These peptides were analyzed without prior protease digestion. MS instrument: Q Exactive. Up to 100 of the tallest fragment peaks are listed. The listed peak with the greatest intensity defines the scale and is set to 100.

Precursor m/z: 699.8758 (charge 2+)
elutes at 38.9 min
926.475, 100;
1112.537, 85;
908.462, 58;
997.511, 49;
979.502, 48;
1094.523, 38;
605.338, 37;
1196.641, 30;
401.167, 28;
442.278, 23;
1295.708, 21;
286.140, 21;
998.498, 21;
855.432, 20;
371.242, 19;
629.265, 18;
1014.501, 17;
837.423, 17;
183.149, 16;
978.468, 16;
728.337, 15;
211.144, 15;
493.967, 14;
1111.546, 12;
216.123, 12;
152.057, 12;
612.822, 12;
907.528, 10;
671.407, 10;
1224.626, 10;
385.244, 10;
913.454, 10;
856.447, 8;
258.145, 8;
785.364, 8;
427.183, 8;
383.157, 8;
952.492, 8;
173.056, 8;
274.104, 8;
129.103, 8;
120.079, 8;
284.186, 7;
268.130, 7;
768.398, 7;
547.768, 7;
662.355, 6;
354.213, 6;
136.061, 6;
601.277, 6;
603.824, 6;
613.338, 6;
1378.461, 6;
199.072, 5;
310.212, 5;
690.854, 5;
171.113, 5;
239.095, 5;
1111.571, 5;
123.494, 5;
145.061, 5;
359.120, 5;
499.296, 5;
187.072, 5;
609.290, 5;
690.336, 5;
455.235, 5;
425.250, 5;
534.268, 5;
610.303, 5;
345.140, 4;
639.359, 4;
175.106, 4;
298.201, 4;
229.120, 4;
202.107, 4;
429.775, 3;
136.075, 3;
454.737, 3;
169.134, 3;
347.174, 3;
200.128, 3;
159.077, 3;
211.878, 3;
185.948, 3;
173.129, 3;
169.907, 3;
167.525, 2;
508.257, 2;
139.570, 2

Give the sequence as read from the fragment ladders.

The precursor appears at m/z 699.8758 with charge 2+; its neutral mass is 1397.737 Da.

From a start of water plus a proton (19.018), the y ions read from the C-terminal end:
y? 175.106: +156.088 = a gap that fits R, or G + V (order open)
y? 385.244: +210.138 = a gap that fits L/I + P (order open)
y? 671.407: +286.163 = a gap of unknown composition
y? 907.528: +236.121 = a gap that fits H + V (order open)
Mass difference, last y ion to MH+: 491.22 = a gap of unknown composition

From a start of one proton (1.007), the b ions read from the N-terminal end:
b2 145.061: +144.054 = a gap that fits G + S (order open)
b3 274.104: +129.043 = E
b4 345.140: +71.036 = A
b6 629.265: +284.125 = a gap that fits F + H (order open)
b7 728.337: +99.072 = V
b8 785.364: +57.027 = G
b9 913.454: +128.090 = K
b10 1014.501: +101.047 = T
b11 1111.546: +97.045 = P
b12 1224.626: +113.080 = L/I
What is left from the last b ion to MH+ less water: 156.11 = a gap that fits R, or G + V (order open)

Joining the ladders at b 345.140 and y 907.528: 147.08 = F
Joining the ladders at b 629.265 and y 907.528: 137.04 = H

The steps fix {144.054}EAFHVGKTPL{156.088}, where a mass stands for residues that they leave open. L stands for leucine or isoleucine, which have the same mass.

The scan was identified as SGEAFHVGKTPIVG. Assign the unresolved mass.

The gap of 144.054 is SG, calculated 144.053.
The gap of 156.088 is VG, calculated 156.090.
Whole peptide: calculated 1397.730 Da, measured 1397.737.

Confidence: secure
Peaks accounted for: 1094.523 b11-NH3 | 1196.641 a12 | 629.265 b6 | 1014.501 b10 | 728.337 b7 | 1111.546 b11 | 612.822 b12²⁺ | 907.528 y9 | 671.407 y7 | 1224.626 b12 | 385.244 y4 | 913.454 b9 | 785.364 b8 | 274.104 b3 | 120.079 imm(F) | 547.768 b11-NH3²⁺ | 662.355 b13²⁺ | 603.824 b12-H2O²⁺ | 690.854 precursor-H2O²⁺ | 145.061 b2 | 345.140 b4 | 175.106 y2